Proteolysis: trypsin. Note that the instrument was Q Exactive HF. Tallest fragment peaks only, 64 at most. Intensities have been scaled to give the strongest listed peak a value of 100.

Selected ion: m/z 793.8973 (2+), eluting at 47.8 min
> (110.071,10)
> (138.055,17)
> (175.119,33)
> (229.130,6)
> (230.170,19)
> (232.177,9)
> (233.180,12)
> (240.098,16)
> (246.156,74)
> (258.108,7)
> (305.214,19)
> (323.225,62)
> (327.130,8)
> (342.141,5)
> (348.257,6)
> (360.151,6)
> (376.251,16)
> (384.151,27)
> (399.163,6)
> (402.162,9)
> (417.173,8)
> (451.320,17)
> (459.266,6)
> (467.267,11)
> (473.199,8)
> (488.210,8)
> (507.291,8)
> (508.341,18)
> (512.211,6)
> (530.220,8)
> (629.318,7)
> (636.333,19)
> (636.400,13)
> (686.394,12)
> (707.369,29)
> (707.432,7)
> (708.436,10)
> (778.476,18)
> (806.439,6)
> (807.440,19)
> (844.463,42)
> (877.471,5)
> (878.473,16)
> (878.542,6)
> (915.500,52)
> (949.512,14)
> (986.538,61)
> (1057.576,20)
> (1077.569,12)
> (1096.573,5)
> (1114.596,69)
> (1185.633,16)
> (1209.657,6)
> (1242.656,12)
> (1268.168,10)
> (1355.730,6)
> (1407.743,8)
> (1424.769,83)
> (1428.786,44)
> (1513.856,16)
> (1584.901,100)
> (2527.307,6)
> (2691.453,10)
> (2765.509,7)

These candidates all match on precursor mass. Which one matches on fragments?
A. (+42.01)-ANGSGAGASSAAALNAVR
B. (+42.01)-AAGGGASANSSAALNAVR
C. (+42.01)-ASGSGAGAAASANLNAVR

Answer: C ((+42.01)-ASGSGAGAAASANLNAVR). Totals of matched b and y ions: 2 for A, 2 for B and 14 for C.

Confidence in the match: highly likely
Fragment matches:
- 175.119: y1
- 240.098: b3-H2O
- 258.108: b3
- 327.130: b4-H2O
- 384.151: b5-H2O
- 402.162: b5
- 459.266: y4
- 473.199: b6
- 512.211: b7-H2O
- 530.220: b7
- 686.394: y6
- 844.463: y8
- 915.500: y9
- 986.538: y10
- 1057.576: y11
- 1114.596: y12
- 1185.633: y13
- 1242.656: y14